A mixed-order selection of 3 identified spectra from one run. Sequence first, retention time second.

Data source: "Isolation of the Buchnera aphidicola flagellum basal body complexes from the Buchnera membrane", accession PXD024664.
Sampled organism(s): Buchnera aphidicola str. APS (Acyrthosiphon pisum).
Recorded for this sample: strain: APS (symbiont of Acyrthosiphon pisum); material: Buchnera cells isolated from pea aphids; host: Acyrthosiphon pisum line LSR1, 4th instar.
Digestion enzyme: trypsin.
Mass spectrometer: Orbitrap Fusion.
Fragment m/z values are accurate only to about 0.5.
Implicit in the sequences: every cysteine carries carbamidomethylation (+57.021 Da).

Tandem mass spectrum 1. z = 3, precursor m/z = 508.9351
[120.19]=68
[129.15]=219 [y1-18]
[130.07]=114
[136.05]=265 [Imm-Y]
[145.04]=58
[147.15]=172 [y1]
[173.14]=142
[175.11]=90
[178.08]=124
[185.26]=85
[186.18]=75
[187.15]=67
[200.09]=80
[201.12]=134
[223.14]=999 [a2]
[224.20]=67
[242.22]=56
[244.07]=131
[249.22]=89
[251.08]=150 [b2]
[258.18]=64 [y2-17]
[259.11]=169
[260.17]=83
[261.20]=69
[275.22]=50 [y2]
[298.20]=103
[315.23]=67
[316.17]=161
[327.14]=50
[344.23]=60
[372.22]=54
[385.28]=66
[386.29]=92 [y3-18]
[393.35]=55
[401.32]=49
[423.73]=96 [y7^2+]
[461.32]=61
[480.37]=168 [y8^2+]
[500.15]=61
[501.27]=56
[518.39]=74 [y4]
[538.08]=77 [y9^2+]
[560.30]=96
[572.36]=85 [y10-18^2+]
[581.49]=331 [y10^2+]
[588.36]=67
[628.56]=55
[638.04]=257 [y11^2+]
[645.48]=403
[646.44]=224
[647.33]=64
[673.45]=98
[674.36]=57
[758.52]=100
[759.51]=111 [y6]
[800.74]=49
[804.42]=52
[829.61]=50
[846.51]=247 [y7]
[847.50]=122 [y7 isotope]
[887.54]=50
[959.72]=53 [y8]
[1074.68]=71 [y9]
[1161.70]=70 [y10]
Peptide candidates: {"SYISDISIKNEQK": "secure"}
RT: 24.0 min

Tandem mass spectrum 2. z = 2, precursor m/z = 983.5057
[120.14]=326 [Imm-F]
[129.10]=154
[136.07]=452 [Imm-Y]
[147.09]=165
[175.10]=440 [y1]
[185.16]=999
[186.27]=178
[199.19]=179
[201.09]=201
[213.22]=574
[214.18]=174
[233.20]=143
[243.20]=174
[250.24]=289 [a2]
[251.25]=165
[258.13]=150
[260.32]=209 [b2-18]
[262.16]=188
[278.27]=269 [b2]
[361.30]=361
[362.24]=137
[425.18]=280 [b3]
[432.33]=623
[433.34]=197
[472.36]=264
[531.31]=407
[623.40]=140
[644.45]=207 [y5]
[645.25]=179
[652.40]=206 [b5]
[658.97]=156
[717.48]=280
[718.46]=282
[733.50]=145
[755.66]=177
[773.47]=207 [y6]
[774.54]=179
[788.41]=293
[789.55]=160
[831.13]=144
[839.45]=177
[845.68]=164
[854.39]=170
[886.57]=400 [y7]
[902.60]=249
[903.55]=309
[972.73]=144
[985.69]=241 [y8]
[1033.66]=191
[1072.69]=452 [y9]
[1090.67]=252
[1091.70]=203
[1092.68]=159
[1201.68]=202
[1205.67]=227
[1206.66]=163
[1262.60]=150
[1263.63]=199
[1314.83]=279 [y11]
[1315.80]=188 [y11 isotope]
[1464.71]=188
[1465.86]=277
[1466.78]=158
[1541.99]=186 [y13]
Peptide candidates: {"NYFNLNQSVLEQEVIR": "secure"}
RT: 45.3 min

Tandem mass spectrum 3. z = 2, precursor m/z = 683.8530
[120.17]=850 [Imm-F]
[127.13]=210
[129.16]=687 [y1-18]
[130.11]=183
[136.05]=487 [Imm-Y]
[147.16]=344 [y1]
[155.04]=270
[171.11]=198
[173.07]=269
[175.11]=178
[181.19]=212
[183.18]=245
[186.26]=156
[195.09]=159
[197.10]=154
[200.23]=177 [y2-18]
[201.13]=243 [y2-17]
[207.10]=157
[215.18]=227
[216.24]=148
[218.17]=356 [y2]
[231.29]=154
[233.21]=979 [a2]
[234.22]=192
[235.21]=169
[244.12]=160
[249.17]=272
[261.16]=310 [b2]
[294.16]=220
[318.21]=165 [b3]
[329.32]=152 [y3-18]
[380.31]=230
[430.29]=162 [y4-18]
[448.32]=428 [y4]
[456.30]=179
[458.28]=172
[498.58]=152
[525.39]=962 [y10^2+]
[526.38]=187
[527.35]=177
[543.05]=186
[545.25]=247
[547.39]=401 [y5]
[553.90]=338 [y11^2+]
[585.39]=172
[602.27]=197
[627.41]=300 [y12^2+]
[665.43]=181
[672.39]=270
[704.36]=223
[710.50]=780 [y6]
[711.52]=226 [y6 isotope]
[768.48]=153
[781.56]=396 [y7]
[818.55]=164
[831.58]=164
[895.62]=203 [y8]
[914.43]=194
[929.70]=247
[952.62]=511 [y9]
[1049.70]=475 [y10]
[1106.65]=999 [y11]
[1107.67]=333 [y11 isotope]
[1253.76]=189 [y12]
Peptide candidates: {"IFGPGNAYVTEAK": "secure"}
RT: 28.8 min